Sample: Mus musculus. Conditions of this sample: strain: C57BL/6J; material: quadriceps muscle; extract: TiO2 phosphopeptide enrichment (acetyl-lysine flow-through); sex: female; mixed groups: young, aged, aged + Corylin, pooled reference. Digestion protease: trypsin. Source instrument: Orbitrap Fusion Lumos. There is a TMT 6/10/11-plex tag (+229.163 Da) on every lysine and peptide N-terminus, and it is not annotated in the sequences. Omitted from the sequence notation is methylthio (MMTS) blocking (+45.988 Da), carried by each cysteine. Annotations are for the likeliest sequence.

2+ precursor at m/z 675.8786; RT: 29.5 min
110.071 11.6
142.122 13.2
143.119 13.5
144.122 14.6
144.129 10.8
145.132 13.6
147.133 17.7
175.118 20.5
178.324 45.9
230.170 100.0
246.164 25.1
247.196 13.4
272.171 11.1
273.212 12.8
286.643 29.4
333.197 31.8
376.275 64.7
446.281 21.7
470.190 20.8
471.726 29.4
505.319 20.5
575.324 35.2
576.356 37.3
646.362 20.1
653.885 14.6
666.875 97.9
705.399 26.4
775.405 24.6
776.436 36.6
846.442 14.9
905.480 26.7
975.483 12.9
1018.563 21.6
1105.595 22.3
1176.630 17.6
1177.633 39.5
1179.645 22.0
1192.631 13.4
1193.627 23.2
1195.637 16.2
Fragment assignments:
- 376.275: y1
- 505.319: y2
- 576.356: y3
- 705.399: y4
- 646.362: b4
- 775.405: b5
- 846.442: b6
- 975.483: b7
- 666.875: prec-H2O^2+
- 230.170: intact tag
Peptide: LESSEAEK, probability 98%
Modifications: only the fixed ones
Molecular formula: C52[13C]8H101N11[15N]2O21
Calculated monoisotopic mass: 1349.7444 Da
Share of listed intensity explained: 39%
Bond coverage: 4 of 7
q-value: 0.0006
From protein: Ankycorbin (Rai14, Q9EP71)
Residues: 446-453
Species: Mus musculus